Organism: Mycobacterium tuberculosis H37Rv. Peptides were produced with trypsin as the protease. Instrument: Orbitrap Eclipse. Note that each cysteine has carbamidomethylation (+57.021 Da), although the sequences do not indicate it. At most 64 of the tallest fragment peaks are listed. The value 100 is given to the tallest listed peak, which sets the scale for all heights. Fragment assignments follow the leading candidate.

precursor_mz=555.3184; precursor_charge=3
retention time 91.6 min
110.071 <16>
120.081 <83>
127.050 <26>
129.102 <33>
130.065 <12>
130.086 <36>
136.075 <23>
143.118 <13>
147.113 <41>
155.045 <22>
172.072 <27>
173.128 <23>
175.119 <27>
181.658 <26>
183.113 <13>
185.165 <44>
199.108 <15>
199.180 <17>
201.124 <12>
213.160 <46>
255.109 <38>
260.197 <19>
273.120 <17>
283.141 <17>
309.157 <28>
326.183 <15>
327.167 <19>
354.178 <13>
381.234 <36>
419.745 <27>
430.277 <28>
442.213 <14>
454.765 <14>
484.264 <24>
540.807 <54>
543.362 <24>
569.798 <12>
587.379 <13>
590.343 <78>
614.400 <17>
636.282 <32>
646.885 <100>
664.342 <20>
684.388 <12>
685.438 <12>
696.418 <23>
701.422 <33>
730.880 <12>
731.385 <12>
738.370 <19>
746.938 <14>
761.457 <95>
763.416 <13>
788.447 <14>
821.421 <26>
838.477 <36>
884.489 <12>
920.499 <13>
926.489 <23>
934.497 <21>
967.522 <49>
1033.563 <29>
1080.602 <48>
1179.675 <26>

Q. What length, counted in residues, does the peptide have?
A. Peptide length = 15 residues.

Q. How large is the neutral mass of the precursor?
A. 1662.933 Da, calculated as (m/z − 1.00728) × 3.

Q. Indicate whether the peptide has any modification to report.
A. No, none to report.

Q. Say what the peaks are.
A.
- 147.113: y1
- 260.197: y2
- 587.379: y5
- 701.422: y6
- 838.477: y7
- 419.745: y7 2+
- 967.522: y8
- 484.264: y8 2+
- 1080.602: y9
- 540.807: y9 2+
- 1179.675: y10
- 590.343: y10 2+
- 646.885: y11 2+
- 696.418: y12 2+
- 746.938: y13 2+
- 172.072: b2
- 273.120: b3
- 129.102: y1-H2O
- 130.086: y1-NH3
- 684.388: y6-NH3
- 155.045: b2-NH3
- 255.109: b3-H2O
- 354.178: b4-H2O
- 173.128: int TV-CO
- 183.113: int TV-H2O
- 185.165: int VI-CO
- 201.124: int TV
- 213.160: int VI
- 110.071: imm H

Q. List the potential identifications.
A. GNTVIVIEHNLDVIK
ID confidence: secure, 99%

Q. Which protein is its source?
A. UvrABC system protein A (uvrA, P9WQK7), residues 895 to 909.

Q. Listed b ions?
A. b2 and b3.